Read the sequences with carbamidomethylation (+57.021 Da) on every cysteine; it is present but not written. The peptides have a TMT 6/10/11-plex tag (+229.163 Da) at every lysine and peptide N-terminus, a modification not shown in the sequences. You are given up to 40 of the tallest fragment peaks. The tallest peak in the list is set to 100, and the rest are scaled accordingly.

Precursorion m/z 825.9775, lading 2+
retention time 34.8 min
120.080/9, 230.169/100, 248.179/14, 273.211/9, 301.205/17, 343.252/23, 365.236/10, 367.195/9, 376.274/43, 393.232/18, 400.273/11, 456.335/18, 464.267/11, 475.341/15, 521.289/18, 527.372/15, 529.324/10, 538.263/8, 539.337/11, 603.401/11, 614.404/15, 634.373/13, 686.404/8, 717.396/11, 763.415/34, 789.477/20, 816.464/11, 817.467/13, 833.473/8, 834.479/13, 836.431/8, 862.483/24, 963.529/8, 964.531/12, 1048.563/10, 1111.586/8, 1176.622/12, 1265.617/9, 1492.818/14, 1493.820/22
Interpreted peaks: 230.169 = cleaved tag, 365.236 = a1, 376.274 = y1, 393.232 = b1, 464.267 = b2, 475.341 = y2, 521.289 = b3, 603.401 = y3, 634.373 = b4, 763.415 = b5, 789.477 = y4, 817.467 = parent-17(2+), 834.479 = a6, 862.483 = b6, 1048.563 = b7, 1176.622 = b8
Proposed peptide: YAGIEVWQVK [almost certain]
Modified residues: only the fixed ones | Chemical formula: C73[13C]8H125N15[15N]2O19 | Calculated monoisotopic mass: 1649.9547 Da | Precursor mass error: -8.6 ppm | Bond coverage: 9 of 9 | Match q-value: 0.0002 | Residues whose order the peaks leave open: none

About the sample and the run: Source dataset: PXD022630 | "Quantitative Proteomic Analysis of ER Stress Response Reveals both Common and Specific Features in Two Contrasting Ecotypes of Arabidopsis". Taxonomy: Arabidopsis thaliana. Conditions of this sample: material: whole seedlings. Digestion protease: trypsin. Instrument: Q Exactive; fragmentation: HCD.